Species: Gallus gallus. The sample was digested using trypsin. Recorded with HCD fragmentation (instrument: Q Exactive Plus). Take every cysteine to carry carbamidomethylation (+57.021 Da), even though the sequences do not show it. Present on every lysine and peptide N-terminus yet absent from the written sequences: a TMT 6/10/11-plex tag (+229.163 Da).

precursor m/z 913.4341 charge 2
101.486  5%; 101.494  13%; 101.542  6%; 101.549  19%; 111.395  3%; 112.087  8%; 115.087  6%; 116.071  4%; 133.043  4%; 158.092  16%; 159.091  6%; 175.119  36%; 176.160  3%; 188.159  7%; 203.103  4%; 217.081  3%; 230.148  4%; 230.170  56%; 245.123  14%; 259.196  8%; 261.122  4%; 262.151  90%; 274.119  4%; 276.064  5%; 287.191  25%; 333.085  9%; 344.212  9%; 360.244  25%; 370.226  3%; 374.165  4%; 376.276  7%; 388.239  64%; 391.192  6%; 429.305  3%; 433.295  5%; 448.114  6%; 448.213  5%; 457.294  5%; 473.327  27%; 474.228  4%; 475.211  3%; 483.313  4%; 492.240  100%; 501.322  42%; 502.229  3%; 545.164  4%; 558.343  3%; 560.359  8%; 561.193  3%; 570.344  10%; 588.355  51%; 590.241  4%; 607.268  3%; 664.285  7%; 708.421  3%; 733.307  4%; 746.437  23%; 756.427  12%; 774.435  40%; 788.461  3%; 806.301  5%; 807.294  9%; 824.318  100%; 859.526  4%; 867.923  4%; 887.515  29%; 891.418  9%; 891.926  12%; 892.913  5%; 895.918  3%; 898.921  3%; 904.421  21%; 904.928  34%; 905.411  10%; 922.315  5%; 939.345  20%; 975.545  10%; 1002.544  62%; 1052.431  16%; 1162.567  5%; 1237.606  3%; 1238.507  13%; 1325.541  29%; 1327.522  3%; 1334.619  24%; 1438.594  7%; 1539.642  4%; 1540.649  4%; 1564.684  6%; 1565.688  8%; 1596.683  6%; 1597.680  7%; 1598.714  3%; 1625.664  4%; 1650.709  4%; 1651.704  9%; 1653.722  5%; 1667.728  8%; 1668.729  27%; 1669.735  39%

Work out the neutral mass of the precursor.
1824.854 Da, which is the difference m/z − 1.00728 multiplied by 2.

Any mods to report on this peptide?
No reportable modification.

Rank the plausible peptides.
GTISWIDCGDTESR (0.99)

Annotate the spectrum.
| m/z | ion |
|---|---|
| 175.119 | y1 |
| 262.151 | y2 |
| 391.192 | y3 |
| 492.240 | y4 |
| 607.268 | y5 |
| 664.285 | y6 |
| 824.318 | y7 |
| 939.345 | y8 |
| 1052.431 | y9 |
| 1238.507 | y10 |
| 1325.541 | y11 |
| 287.191 | b1 |
| 388.239 | b2 |
| 501.322 | b3 |
| 588.355 | b4 |
| 774.435 | b5 |
| 887.515 | b6 |
| 1002.544 | b7 |
| 1162.567 | b8 |
| 1334.619 | b10 |
| 158.092 | y1-NH3 |
| 245.123 | y2-NH3 |
| 374.165 | y3-NH3 |
| 474.228 | y4-H2O |
| 475.211 | y4-NH3 |
| 590.241 | y5-NH3 |
| 806.301 | y7-H2O |
| 807.294 | y7-NH3 |
| 922.315 | y8-NH3 |
| 370.226 | b2-H2O |
| 483.313 | b3-H2O |
| 570.344 | b4-H2O |
| 756.427 | b5-H2O |
| 259.196 | a1 |
| 360.244 | a2 |
| 473.327 | a3 |
| 560.359 | a4 |
| 746.437 | a5 |
| 859.526 | a6 |
| 904.421 | parent-H2O++ |
| 217.081 | int(DT) |
| 274.119 | int(SW) |
| 276.064 | int(DC) |
| 333.085 | int(DCG) |
| 448.114 | int(DCGD) |
| 502.229 | int(SWID) |
| 112.087 | imm(R-NH3) |
| 133.043 | imm(C(cam)) |
| 159.091 | imm(W) |
| 230.170 | tag ion |
| 904.928 | parent-H2O++ M+1 |

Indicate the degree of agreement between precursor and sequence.
Calculated m/z: 913.4330; error: +1.2 ppm.

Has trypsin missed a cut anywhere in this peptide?
It has none.

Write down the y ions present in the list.
y1, y2, y3, y4, y5, y6, y7, y8, y9, y10 and y11.